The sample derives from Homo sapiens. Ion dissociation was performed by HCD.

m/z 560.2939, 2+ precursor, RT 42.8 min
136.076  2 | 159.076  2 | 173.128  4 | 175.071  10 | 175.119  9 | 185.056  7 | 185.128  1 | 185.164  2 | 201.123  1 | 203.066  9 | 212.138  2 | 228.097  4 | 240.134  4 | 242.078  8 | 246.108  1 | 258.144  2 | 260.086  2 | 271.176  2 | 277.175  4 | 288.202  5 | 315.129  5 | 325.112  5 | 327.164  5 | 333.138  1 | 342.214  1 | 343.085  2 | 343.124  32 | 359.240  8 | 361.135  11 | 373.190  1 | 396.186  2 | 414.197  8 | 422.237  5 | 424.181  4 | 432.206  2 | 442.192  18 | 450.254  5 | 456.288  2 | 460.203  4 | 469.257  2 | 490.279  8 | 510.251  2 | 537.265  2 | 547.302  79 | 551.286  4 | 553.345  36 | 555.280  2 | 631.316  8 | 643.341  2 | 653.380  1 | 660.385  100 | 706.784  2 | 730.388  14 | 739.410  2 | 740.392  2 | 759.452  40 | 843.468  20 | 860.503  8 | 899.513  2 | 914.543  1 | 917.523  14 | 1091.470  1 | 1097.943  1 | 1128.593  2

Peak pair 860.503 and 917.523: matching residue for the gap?
The residue matching the gap of 57.020 is glycine (G), residue mass 57.021.

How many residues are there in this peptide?
Peptide length = 11 residues.

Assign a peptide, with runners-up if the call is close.
DSGTVLGMALR [0.99]

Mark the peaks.
y1 +R at 175.119, y2 +L at 288.202, y3 +A at 359.240, y4 +M at 490.279, y5 +G at 547.302, y6 +L at 660.385, y7 +V at 759.452, y8 +T at 860.503, y9 +G at 917.523, b2 +DS at 203.066, b3 +G at 260.086, b4 +T at 361.135, b5 +V at 460.203, y2-NH3 at 271.176, y3-NH3 at 342.214, y8-NH3 at 843.468, y8-NH3^2 at 422.237, y9-H2O at 899.513, b2-H2O at 185.056, b3-H2O at 242.078, b4-H2O at 343.124, b5-H2O at 442.192, b6-H2O at 555.280, a2 at 175.071, a4 at 333.138, a5 at 432.206, p-H2O^2 at 551.286, internal-GT at 159.076, internal-TV-CO at 173.128, internal-AL at 185.128, internal-TV at 201.123, internal-SGT-H2O at 228.097, internal-GTV-H2O at 240.134, internal-SGT at 246.108, internal-GTV at 258.144, internal-LGMA at 373.190